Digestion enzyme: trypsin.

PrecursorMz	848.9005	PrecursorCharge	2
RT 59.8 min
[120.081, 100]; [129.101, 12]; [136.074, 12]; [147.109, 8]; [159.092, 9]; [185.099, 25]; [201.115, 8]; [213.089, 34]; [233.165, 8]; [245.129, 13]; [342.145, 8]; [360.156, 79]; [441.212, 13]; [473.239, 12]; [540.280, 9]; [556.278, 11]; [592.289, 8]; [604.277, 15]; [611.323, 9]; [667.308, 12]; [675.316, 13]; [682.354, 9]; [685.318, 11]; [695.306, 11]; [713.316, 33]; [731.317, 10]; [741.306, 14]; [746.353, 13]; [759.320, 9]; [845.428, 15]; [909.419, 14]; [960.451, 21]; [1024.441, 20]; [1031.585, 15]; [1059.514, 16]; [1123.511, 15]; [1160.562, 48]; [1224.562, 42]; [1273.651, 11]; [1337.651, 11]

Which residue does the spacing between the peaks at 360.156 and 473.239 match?
They sit 113.083 apart, and that matches leucine or isoleucine (L/I) (residue mass 113.084).

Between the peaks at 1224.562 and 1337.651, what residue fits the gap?
For a gap of 113.089, the match is leucine or isoleucine (L/I), with residue mass 113.084.

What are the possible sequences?
DPFITVDYAAYM[Oxidation]FK (very high, 99%)

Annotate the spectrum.
immonium F (120.08); y1-H2O+ (129.10); immonium Y (136.07); b2+ (213.09); internal PF (245.13); b3-H2O+ (342.15); b3+ (360.16); y3+ (441.21); b4+ (473.24); y4-CH4SO+ (540.28); b5-H2O+ (556.28); y4+ (604.28); y5-CH4SO+ (611.32); y5+ (675.32); y6-CH4SO+ (682.35); y6+ (746.35); y7+ (909.42); y8-CH4SO+ (960.45); y8+ (1024.44); y9-CH4SO+ (1059.51); y9+ (1123.51); y10-CH4SO+ (1160.56); y10+ (1224.56); y11-CH4SO+ (1273.65); y11+ (1337.65)

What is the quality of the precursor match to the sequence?
Against the calculated m/z of 848.9000, the error is +0.6 ppm.

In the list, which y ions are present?
y3, y4, y5, y6, y7, y8, y9, y10 and y11.